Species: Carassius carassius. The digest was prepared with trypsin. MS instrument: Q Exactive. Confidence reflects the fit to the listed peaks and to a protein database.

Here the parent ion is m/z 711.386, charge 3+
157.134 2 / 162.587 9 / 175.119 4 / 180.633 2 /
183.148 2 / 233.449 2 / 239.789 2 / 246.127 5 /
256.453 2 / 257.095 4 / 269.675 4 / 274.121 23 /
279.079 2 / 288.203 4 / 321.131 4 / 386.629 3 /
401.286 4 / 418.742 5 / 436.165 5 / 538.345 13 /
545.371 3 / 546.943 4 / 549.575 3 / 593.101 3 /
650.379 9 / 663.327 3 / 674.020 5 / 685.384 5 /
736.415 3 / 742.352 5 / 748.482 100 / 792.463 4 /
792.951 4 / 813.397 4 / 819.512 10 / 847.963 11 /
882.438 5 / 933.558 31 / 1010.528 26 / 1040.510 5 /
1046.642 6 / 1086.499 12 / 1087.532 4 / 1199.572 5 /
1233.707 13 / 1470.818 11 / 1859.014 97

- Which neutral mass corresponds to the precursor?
  Mass (neutral) 2131.136 Da, computed as (m/z − 1.00728) × 3.

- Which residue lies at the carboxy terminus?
  Arginine, i.e. R.

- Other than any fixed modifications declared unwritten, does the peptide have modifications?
  Yes, the peptide bears carbamidomethylation on C2.

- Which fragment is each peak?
  175.119 y1+; 246.127 a2+; 269.675 y4++; 274.121 b2+; 288.203 y2+; 401.286 y3+; 436.165 C(cam)FQ internal; 538.345 y4+; 685.384 y12++; 748.482 y6+; 792.463 y14++; 819.512 y7+; 847.963 y15-NH3++; 882.438 b7-H2O+; 933.558 y8+; 1046.642 y9+; 1086.499 b9+; 1199.572 b10+; 1470.818 y13+; 1859.014 y16+

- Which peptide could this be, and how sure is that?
  * IC(cam)FQITHDALNAPLHILR (0.99)

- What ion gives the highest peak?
  m/z 748.482 corresponds to y6+, i.e. the last 6 residues (PLHILR), charge 1+.